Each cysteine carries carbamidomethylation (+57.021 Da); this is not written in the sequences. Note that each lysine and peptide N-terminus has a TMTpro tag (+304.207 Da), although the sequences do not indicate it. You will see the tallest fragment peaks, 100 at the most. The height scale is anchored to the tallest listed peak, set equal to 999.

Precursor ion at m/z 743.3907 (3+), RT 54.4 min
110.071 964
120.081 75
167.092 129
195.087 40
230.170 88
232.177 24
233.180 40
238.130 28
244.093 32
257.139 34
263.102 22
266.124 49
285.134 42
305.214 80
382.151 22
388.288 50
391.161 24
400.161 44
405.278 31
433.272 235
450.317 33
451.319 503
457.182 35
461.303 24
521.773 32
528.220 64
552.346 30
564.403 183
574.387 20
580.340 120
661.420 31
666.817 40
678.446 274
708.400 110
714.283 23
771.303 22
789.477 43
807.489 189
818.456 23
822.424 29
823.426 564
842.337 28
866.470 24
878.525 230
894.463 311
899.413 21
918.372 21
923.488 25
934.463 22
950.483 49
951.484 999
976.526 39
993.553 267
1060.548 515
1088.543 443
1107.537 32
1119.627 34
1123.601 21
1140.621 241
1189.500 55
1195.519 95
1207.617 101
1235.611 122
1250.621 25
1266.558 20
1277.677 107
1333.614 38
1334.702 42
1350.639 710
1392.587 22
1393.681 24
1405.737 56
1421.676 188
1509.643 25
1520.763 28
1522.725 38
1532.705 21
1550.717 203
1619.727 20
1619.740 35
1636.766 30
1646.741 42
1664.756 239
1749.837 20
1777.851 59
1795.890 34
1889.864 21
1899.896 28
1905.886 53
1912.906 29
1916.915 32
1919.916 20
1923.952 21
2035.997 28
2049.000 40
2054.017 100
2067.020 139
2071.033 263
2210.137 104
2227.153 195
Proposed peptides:
1. QFQDAGHFDAENIK (high, 99%)
PTMs: only the fixed ones; Elemental formula: C87[13C]14H152N22[15N]4O30; Error: -0.7 ppm; Explained intensity: 81%; Bonds covered: 13 of 13; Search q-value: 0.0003; Order not fixed by the main ion series: none
Fragment assignments:
451.319  y1
564.403  y2
678.446  y3
807.489  y4
878.525  y5
993.553  y6
1140.621  y7
1277.677  y8
1334.702  y9
1405.737  y10
1520.763  y11
1795.890  y13
433.272  b1
580.340  b2
708.400  b3
823.426  b4
894.463  b5
951.484  b6
1088.543  b7
1235.611  b8
1350.639  b9
1421.676  b10
1550.717  b11
1664.756  b12
1777.851  b13
661.420  y3-NH3
789.477  y4-H2O
976.526  y6-NH3
1123.601  y7-NH3
934.463  b6-NH3
1333.614  b9-NH3
666.817  b9-H2O++
1532.705  b11-H2O
1646.741  b12-H2O
405.278  a1
552.346  a2
866.470  a5
923.488  a6
1060.548  a7
1207.617  a8
1393.681  a10
1522.725  a11
1636.766  a12
167.092  internal-GH-CO
195.087  internal-GH
244.093  internal-QD
257.139  internal-HF-CO
263.102  internal-FD
266.124  internal-AGH
285.134  internal-HF
391.161  internal-FQD
400.161  internal-HFD
457.182  internal-GHFD
110.071  imm. H
120.081  imm. F
305.214  tag ion

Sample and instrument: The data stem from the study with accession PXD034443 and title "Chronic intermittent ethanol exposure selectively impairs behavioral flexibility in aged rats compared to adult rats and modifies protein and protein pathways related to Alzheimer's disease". Source species: Rattus norvegicus. The sample: material: hippocampus; time: young adult (8 weeks old at start); tmt mix: ethanol gavage and water gavage rats; fraction: 20. Peptides were generated by digestion with trypsin. Tandem mass spectra were obtained on Q Exactive HF.